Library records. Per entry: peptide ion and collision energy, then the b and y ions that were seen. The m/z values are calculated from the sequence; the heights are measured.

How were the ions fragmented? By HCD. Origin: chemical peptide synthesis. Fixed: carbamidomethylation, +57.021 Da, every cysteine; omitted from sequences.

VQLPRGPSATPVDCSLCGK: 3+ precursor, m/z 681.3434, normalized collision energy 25
147.113; 2 [y1]
204.134; 4 [y2]
228.134; 59 [b2]
341.218; 15 [b3]
362.659; 1 [y6++]
364.165; 7 [y3]
418.243; 1 [b8++]
420.173; 2 [y7++]
453.761; 7 [b9++]
477.249; 3 [y4]
504.285; 20 [b10++]
518.234; 100 [y9++]
552.812; 3 [b11++]
564.281; 5 [y5]
568.757; 10 [y10++]
602.346; 2 [b12++]
659.859; 1 [b13++]
724.312; 10 [y6]
835.478; 2 [b8]
839.339; 26 [y7]
851.406; 39 [y16++]
906.516; 13 [b9]
907.948; 49 [y17++]
938.407; 10 [y8]
971.977; 5 [y18++]
1007.563; 37 [b10]
1035.460; 47 [y9]
1136.507; 2 [y10]
1203.684; 1 [b12]

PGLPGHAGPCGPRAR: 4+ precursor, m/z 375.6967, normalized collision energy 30
155.081; 22 [b2]
175.119; 32 [y1]
268.166; 9 [b3]
280.153; 23 [b6++]
360.182; 64 [y10+++]
379.189; 15 [y11+++]
407.211; 12 [y7++]
411.540; 100 [y12+++]
422.240; 11 [b5]
435.722; 52 [y8++]
449.235; 12 [y13+++]
468.242; 20 [y14+++]
471.240; 82 [y9++]
568.281; 23 [y11++]
616.807; 35 [y12++]

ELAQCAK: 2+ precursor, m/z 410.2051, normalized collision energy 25
147.113; 11 [y1]
218.150; 9 [y2]
243.134; 8 [b2]
253.623; 3 [y4++]
289.142; 26 [y5++]
345.684; 4 [y6++]
378.181; 57 [y3]
506.239; 37 [y4]
577.276; 100 [y5]
690.360; 4 [y6]

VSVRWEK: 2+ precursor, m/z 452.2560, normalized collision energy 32
147.113; 17 [y1]
187.108; 11 [b2]
276.155; 2 [y2]
359.206; 4 [y5++]
402.722; 27 [y6++]
442.277; 10 [b4]
462.235; 5 [y3]
618.336; 10 [y4]
628.357; 6 [b5]
717.404; 30 [y5]
757.399; 26 [b6]
804.436; 100 [y6]

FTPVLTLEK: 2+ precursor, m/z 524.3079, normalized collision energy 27
147.113; 2 [y1]
249.123; 17 [b2]
276.155; 1 [y2]
389.239; 1 [y3]
400.250; 100 [y7++]
450.774; 3 [y8++]
490.287; 3 [y4]
603.371; 13 [y5]
702.440; 5 [y6]
799.492; 57 [y7]
900.540; 1 [y8]

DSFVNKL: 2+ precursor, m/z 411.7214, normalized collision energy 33
132.102; 22 [y1]
203.066; 57 [b2]
237.158; 1 [y4++]
260.197; 91 [y2]
310.692; 22 [y5++]
346.174; 1 [b6++]
350.135; 9 [b3]
354.208; 2 [y6++]
374.240; 100 [y3]
449.203; 2 [b4]
473.308; 78 [y4]
620.377; 33 [y5]
691.341; 1 [b6]
707.409; 2 [y6]